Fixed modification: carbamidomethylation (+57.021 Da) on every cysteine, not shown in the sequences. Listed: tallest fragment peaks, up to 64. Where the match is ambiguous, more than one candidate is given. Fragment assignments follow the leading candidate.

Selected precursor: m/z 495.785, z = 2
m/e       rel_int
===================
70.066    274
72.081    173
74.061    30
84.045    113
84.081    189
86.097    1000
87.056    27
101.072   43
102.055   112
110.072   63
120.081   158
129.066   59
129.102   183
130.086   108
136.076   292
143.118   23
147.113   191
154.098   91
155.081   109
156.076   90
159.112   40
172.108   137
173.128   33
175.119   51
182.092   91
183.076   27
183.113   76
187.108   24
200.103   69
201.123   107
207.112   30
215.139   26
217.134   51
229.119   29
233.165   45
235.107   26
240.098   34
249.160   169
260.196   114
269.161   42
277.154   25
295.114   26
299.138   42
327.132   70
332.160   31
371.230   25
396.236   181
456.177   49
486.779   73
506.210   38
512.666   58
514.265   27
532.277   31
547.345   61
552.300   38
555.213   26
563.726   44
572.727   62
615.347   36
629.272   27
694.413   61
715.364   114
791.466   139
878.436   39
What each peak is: y1 147.113 | y2 260.196 | y5 547.345 | y6 694.413 | y7 791.466 | y7++ 396.236 | b2 200.103 | y1-H2O 129.102 | y1-NH3 130.086 | b2-H2O 182.092 | b2-NH3 183.076 | a1 101.072 | a2 172.108 | a3 269.161 | precursor-H2O++ 486.779 | SI-CO internal 173.128 | SI-H2O internal 183.113 | SI internal 201.123 | FS-CO internal 207.112 | FS internal 235.107 | PFS internal 332.160 | PFSSI internal 532.277 | P immonium 70.066 | Q-NH3 immonium 84.045 | K-NH3 immonium 84.081 | L/I immonium 86.097 | F immonium 120.081
Putative peptide: QAPFSSIIK
Chance of being right: 0.99
Calculated monoisotopic mass: 989.5546 Da
Bond coverage: 5 of 8
Protein: Alanine aminotransferase (GL50803_0016363, A8BP13)
Species: Giardia intestinalis
Observed mass: 989.555 Da
Residues whose order the peaks leave open: Q1-A2, S5-I7

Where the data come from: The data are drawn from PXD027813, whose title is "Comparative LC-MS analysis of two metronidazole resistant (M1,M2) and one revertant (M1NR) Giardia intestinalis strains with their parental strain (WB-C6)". Organism: Giardia lamblia ATCC 50803. Cleaved with trypsin. Spectra were recorded on Q Exactive Plus using HCD fragmentation.